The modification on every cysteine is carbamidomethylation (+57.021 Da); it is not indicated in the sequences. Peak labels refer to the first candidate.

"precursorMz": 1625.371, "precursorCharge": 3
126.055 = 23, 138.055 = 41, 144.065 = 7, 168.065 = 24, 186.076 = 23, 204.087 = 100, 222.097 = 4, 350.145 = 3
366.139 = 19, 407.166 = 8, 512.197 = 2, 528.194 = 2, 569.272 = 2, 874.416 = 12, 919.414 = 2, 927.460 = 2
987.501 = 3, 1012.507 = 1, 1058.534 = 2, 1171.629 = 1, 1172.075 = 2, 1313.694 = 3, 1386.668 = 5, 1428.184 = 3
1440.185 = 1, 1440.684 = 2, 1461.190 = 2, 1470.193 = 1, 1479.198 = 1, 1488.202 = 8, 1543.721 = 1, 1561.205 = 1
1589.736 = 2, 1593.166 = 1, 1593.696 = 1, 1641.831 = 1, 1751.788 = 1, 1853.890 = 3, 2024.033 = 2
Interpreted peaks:
m/z 569.272: y5
m/z 874.416: y8
m/z 987.501: y9
m/z 1058.534: y10
m/z 1171.629: y11
m/z 1313.694: y13
m/z 1641.831: y16
m/z 1853.890: y18
m/z 927.460: y18++
m/z 2024.033: y20
m/z 1012.507: y20++
m/z 1172.075: y23++
m/z 919.414: b9
m/z 138.055: oxonium HexNAc fragment
m/z 144.065: oxonium HexNAc fragment
m/z 168.065: oxonium HexNAc-2H2O
m/z 186.076: oxonium HexNAc-H2O
m/z 204.087: oxonium HexNAc
m/z 366.139: oxonium HexHexNAc
m/z 512.197: oxonium HexHexNAcFuc
m/z 528.194: oxonium Hex2HexNAc
m/z 1386.668: Y0++
m/z 1488.202: Y1++
m/z 1561.205: Y1+Fuc++
m/z 1589.736: Y2++
m/z 1751.788: Y4++
Candidate: NISDGFDGIPDNVDAALALPAHSYSGR, glycosylated (about 2102 Da of glycan, composition uncertain) (prob. 90%)
Neutral mass: 4873.091 Da

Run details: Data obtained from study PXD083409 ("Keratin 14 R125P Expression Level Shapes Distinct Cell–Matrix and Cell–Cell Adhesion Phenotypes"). The sample analysed here came from Homo sapiens. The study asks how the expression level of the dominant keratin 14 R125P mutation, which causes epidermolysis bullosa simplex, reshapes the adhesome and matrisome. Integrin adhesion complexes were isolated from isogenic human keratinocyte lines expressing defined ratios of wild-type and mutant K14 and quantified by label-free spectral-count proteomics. Sample details: material: integrin adhesion complexes from keratinocytes; time: 72 h culture; extract: DTBP-crosslinked integrin adhesion complex isolation, in-gel trypsin digestion. Proteolytic enzyme: trypsin. The experiment used Q Exactive HF as its mass spectrometer.